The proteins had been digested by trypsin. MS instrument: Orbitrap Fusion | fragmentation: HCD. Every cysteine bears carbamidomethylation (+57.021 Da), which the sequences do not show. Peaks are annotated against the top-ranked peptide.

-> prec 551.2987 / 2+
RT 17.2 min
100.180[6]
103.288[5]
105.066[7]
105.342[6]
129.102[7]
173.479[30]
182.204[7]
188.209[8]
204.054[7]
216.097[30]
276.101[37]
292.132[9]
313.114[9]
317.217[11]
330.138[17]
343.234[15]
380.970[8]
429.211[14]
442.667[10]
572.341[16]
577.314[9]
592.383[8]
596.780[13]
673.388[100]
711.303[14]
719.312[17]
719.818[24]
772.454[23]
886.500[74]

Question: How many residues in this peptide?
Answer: A total of 11 residues.

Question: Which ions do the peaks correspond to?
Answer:
m/z 129.102: y1-H2O
m/z 216.097: b2
m/z 313.114: b3-NH3
m/z 330.138: b3
m/z 343.234: y3
m/z 429.211: b4
m/z 572.341: y6
m/z 673.388: y7
m/z 772.454: y8
m/z 886.500: y9

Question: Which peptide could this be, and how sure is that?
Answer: SQNVTAASPVK, 99%